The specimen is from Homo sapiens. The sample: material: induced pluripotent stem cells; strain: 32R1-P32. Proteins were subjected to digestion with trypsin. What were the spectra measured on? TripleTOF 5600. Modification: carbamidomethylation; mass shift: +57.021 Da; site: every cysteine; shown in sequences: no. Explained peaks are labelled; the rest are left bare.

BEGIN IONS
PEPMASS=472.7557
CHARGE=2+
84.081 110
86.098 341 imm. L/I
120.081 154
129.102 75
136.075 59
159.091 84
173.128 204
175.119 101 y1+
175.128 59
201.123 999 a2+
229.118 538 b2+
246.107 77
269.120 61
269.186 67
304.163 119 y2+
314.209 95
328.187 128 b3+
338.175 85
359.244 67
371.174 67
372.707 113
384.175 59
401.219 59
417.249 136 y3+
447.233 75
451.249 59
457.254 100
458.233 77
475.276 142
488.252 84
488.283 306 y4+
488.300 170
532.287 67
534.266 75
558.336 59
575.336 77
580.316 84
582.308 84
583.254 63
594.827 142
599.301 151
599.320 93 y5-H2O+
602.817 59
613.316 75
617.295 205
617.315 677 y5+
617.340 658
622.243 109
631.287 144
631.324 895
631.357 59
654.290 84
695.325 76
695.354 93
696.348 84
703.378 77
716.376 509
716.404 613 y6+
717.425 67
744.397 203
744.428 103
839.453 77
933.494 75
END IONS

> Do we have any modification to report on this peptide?
Modifications to report: none.

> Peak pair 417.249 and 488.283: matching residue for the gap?
Peak-to-peak difference 71.034; matches alanine (A), residue mass 71.037.

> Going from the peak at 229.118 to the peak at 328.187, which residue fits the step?
The residue mass of valine (V) is 99.068, which matches the gap of 99.069.

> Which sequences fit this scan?
* DLVEALER 99%

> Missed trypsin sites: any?
There are none.